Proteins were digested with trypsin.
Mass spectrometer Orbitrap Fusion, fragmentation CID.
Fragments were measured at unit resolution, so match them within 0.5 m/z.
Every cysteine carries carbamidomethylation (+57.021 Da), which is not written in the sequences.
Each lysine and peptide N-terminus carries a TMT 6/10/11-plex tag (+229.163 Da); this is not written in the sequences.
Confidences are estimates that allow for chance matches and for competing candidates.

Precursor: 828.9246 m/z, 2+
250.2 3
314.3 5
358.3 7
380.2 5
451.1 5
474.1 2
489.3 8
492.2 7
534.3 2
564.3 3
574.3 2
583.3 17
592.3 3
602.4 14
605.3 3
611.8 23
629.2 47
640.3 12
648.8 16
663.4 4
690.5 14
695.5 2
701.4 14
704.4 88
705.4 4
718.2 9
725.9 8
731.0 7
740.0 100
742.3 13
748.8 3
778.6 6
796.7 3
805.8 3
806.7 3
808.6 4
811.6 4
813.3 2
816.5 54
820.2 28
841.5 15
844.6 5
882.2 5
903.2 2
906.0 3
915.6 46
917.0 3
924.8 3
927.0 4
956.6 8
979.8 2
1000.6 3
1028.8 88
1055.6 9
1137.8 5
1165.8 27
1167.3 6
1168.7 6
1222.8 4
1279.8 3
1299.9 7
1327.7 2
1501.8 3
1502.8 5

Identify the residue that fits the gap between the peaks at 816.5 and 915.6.
That is a gap of 99.1, so it matches valine (V) (residue mass 99.1).

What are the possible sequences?
QMIVDVIHGGQAC, secure

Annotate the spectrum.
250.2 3 y2+
314.3 5 unassigned
358.3 7 b1+
380.2 5 unassigned
451.1 5 unassigned
474.1 2 unassigned
489.3 8 b2+
492.2 7 y5+
534.3 2 unassigned
564.3 3 unassigned
574.3 2 unassigned
583.3 17 b8++
592.3 3 unassigned
602.4 14 b3+
605.3 3 unassigned
611.8 23 b9++
629.2 47 y6+
640.3 12 b10++
648.8 16 unassigned
663.4 4 unassigned
690.5 14 unassigned
695.5 2 unassigned
701.4 14 b4+
704.4 88 b11++
705.4 4 unassigned
718.2 9 unassigned
725.9 8 unassigned
731.0 7 unassigned
740.0 100 b12++
742.3 13 y7+
748.8 3 unassigned
778.6 6 unassigned
796.7 3 unassigned
805.8 3 unassigned
806.7 3 unassigned
808.6 4 unassigned
811.6 4 unassigned
813.3 2 unassigned
816.5 54 b5+
820.2 28 prec-H2O++
841.5 15 y8+
844.6 5 unassigned
882.2 5 unassigned
903.2 2 unassigned
906.0 3 unassigned
915.6 46 b6+
917.0 3 unassigned
924.8 3 unassigned
927.0 4 unassigned
956.6 8 y9+
979.8 2 unassigned
1000.6 3 a7+
1028.8 88 b7+
1055.6 9 y10+
1137.8 5 a8+
1165.8 27 b8+
1167.3 6 unassigned
1168.7 6 y11+
1222.8 4 b9+
1279.8 3 b10+
1299.9 7 unassigned
1327.7 2 unassigned
1501.8 3 unassigned
1502.8 5 unassigned

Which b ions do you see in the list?
b1, b2, b3, b4, b5, b6, b7, b8, b9, b10, b11 and b12.